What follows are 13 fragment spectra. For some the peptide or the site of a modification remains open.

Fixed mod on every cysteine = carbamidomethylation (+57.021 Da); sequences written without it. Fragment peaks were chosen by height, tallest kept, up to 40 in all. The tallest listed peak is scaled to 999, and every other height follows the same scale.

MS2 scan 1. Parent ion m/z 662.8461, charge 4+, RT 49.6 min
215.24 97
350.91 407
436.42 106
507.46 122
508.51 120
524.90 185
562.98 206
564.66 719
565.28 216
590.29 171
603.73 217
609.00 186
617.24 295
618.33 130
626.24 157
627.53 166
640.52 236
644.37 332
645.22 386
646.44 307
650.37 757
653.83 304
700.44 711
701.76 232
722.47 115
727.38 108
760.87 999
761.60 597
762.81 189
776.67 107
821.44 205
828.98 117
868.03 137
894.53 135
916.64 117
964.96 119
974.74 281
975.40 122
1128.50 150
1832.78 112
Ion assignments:
y7	700.44
y7^2+	350.91
y11^2+	562.98
y15^2+	760.87
b2	215.24
b5	626.24
b10	1128.50
b10^2+	564.66
b13^2+	727.38
b18^2+	974.74
b17-H2O^2+	916.64
Rank 1: TIYFTPNAGYPEVAPVEVPAGQSIK
Est. probability: 90%

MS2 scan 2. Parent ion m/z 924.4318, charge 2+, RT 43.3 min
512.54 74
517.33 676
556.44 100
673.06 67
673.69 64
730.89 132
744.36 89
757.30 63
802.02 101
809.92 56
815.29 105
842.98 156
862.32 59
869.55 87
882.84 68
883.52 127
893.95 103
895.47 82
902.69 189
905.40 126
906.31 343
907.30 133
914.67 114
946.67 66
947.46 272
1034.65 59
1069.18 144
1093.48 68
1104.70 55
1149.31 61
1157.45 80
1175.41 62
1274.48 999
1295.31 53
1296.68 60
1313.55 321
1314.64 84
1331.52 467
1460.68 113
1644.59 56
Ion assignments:
y5	517.33
y8	744.36
y9	815.29
y10	902.69
y13	1274.48
y14	1460.68
y14^2+	730.89
y16^2+	809.92
b11	1175.41
b13	1331.52
b16	1644.59
b11-H2O	1157.45
b13-H2O	1313.55
Rank 1: NDGTWPQFSAAGVPTDGK
Est. probability: 99%

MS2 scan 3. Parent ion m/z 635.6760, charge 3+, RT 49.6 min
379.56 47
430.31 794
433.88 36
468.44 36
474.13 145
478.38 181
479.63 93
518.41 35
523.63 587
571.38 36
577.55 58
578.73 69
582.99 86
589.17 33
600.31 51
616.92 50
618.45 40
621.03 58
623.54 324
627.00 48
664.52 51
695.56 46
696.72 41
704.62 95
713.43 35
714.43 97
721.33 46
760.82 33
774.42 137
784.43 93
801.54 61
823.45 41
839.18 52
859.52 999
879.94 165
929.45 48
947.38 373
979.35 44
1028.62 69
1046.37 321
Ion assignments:
y6	713.43
y8	947.38
y8^2+	474.13
y10^2+	616.92
b9^2+	523.63
b14^2+	823.45
b15^2+	879.94
Rank 1: NPHARPRESFDLQPLK
Est. probability: 90%

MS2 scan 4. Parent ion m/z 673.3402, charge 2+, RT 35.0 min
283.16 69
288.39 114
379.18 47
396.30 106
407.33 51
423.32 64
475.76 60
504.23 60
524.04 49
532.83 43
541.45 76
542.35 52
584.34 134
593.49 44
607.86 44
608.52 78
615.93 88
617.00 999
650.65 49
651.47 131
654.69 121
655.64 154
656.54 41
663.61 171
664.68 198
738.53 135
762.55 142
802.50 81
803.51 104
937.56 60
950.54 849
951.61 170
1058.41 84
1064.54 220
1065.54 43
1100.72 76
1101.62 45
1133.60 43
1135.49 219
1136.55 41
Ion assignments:
y2	288.39
y4	504.23
y5	651.47
y6	738.53
y8	950.54
y8^2+	475.76
y9	1064.54
y9^2+	532.83
y10	1135.49
y11^2+	617.00
b4	396.30
b6	608.52
b10	1058.41
b4-NH3	379.18
p-H2O^2+	664.68
y8 M+1	951.61
y9 M+1	1065.54
y10 M+1	1136.55
Rank 1: IPANPDSFSELR
Est. probability: 99%

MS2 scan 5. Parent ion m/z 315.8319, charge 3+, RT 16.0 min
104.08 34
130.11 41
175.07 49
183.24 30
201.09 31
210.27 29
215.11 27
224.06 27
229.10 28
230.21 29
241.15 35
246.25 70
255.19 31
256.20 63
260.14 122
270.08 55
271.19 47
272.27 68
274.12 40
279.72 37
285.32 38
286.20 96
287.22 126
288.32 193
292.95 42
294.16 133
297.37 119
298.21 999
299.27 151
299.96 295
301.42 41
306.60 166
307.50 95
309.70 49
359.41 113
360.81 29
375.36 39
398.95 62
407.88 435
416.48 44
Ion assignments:
y1	175.07
y2	246.25
y3	359.41
y5^2+	286.20
y7^2+	407.88
b2	260.14
b5^2+	294.16
Rank 1: MKDPDLAR
Est. probability: 99%

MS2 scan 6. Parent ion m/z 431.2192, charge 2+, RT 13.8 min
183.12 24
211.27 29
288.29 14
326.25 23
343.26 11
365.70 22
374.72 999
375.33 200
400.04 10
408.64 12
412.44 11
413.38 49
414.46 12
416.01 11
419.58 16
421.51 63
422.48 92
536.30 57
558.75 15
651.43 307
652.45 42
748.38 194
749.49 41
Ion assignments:
y6	536.30
y7	651.43
y8	748.38
y8^2+	374.72
b2	211.27
b3	326.25
y8-H2O^2+	365.70
a2	183.12
p-H2O^2+	422.48
y7 M+1	652.45
y8 M+1	749.49
Rank 1: LPDGSSGTK
Est. probability: 90%

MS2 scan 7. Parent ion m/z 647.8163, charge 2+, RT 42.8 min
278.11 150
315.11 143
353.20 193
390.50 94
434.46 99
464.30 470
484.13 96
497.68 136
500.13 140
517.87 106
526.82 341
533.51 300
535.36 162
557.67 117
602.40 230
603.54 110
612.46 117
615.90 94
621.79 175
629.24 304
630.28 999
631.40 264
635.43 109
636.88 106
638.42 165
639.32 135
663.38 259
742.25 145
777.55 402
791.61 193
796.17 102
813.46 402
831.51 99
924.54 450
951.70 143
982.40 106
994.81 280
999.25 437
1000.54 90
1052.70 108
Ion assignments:
y2	278.11
y3	464.30
y4	535.36
y5	663.38
y6	777.55
y7	924.54
y8	1052.70
y8^2+	526.82
b7	831.51
b3-H2O	353.20
b7-H2O	813.46
b8-NH3	1000.54
Rank 1: EIQFNQAWMK
Est. probability: 99%

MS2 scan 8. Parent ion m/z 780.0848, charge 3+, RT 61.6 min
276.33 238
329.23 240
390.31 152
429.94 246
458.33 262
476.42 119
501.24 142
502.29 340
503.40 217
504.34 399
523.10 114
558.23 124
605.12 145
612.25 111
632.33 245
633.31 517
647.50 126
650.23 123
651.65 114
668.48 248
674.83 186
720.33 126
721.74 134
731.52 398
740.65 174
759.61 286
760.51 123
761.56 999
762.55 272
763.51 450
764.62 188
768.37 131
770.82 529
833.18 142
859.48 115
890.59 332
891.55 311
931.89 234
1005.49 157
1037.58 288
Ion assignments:
y3	329.23
y4	458.33
y7	731.52
y8	859.48
b12^2+	633.31
b14^2+	740.65
b16^2+	833.18
b19^2+	1005.49
Rank 1: VPFPVLISNVQATLQGSEEPGR
Est. probability: 60%
Alternative assignments: something unlisted, 40%

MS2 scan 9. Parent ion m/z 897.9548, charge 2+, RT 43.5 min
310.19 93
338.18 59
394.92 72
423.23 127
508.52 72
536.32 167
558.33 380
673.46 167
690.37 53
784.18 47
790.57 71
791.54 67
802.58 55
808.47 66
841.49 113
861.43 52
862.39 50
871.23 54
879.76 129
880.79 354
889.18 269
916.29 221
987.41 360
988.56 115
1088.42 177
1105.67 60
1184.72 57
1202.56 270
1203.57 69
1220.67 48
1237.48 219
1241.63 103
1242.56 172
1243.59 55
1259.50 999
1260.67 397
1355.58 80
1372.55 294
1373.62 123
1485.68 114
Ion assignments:
y2	338.18
y4	558.33
y5	673.46
y7	916.29
y8	987.41
y9	1088.42
y10	1202.56
y11	1259.50
y12	1372.55
y13	1485.68
y15^2+	841.49
b3	310.19
b4	423.23
b5	536.32
b8	808.47
b12	1237.48
y11-NH3	1242.56
y12-NH3	1355.58
b7-NH3	690.37
b8-H2O	790.57
b9-H2O	861.43
b11-NH3	1105.67
b12-NH3	1220.67
p-H2O^2+	889.18
y8 M+1	988.56
y10 M+1	1203.57
y11-NH3 M+1	1243.59
y11 M+1	1260.67
y12 M+1	1373.62
Rank 1: LPVLLGNTANEDGYYR
Est. probability: 99%

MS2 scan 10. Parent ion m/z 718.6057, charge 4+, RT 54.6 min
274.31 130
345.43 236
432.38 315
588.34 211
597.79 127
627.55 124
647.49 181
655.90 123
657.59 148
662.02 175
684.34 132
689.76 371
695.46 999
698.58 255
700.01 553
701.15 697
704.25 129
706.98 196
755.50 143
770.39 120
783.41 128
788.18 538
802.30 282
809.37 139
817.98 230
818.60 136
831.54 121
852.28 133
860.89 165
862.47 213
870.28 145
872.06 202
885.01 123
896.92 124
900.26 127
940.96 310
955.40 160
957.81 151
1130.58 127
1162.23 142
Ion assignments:
y2	274.31
y3	345.43
y4	432.38
y8	862.47
y17^2+	872.06
b9	788.18
b18^2+	870.28
b9-H2O	770.39
b14-H2O^2+	662.02
b24-H2O^2+	1162.23
Rank 1: GTVVTDGGTPPFPNGIDIAEAEDSVSAVR
Est. probability: 90%

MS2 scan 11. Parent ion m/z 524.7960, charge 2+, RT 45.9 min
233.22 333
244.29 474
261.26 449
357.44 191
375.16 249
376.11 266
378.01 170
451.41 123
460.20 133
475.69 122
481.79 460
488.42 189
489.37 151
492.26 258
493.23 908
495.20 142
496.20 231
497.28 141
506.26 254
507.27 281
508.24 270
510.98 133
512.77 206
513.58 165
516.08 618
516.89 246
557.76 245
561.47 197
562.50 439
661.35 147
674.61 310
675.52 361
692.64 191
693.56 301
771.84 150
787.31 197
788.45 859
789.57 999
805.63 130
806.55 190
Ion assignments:
y2	244.29
y3	357.44
y5	561.47
y6	674.61
y7	788.45
y8^2+	451.41
b2	261.26
b3	375.16
b4	488.42
b6	692.64
b7	805.63
a2	233.22
p-H2O^2+	516.08
Rank 1: M[Oxidation]LNLGFLPK
Est. probability: 99%

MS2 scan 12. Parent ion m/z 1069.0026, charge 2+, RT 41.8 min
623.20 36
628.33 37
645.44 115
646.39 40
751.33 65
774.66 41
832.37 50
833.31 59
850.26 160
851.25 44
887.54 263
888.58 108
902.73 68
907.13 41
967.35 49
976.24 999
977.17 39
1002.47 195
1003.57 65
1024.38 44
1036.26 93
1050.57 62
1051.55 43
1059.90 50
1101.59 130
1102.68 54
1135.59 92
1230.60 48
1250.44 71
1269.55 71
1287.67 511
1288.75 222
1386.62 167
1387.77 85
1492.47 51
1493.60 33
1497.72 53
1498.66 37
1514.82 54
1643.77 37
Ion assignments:
y5	645.44
y6	774.66
y7	887.54
y8	1002.47
y9	1101.59
y10	1230.60
y11	1287.67
y12	1386.62
y13	1514.82
y14	1643.77
y16^2+	976.24
b5	623.20
b6	751.33
b7	850.26
b9	1036.26
b10	1135.59
b11	1250.44
b13	1492.47
y5-NH3	628.33
y11-H2O	1269.55
y13-NH3	1497.72
b7-H2O	832.37
b7-NH3	833.31
p-H2O^2+	1059.90
y5 M+1	646.39
b7 M+1	851.25
y7 M+1	888.58
y8 M+1	1003.57
y9 M+1	1102.68
y11 M+1	1288.75
y12 M+1	1387.77
b13 M+1	1493.60
y13-NH3 M+1	1498.66
Rank 1: ADFCEQVGEVDLECPIKK
Est. probability: 99%

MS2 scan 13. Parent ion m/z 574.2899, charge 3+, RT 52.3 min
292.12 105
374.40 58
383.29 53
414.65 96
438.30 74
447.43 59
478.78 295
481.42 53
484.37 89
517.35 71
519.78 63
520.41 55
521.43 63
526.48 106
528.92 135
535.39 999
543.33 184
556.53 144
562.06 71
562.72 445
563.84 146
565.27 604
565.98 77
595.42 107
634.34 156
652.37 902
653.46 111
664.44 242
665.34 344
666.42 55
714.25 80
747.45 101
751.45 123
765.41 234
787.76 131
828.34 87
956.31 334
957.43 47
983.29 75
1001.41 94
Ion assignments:
y5	595.42
y6	652.37
y7	765.41
y7^2+	383.29
y8^2+	447.43
y9^2+	528.92
b2	292.12
b5	665.34
b6	828.34
b6^2+	414.65
b7	956.31
b7^2+	478.78
b8^2+	535.39
b12^2+	714.25
y6-H2O	634.34
y7-H2O	747.45
y7-H2O^2+	374.40
y8-H2O^2+	438.30
y9-H2O^2+	519.78
b8-H2O^2+	526.48
b13^2+ or y13-H2O^2+	787.76
y6 M+1	653.46
b5 M+1	666.42
b7 M+1	957.43
Rank 1: QYM[Oxidation]LIYQLGTEAFK
Est. probability: 90%

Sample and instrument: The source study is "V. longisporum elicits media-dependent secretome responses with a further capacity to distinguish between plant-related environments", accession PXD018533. The biological material was derived from Verticillium longisporum. The study compares the secreted proteins (exoproteome) of the vascular plant pathogen Verticillium longisporum grown in different media, including non-plant media, pectin-rich simulated xylem medium and xylem sap extracted from Brassica napus. Pre-grown mycelium was shifted into each medium for four days, and supernatant proteins were analysed by gel-based label-free LC-MS/MS. Conditions of this sample: strain: Vl43; material: culture supernatant (exoproteome); medium: simulated xylem medium; time: 4 days in test medium after 4 days pre-culture. The peptides come from proteins digested with trypsin. Mass spectrometer: LTQ Orbitrap Velos. Fragmentation method: CID. MS2 resolution: low (0.5 m/z tolerance).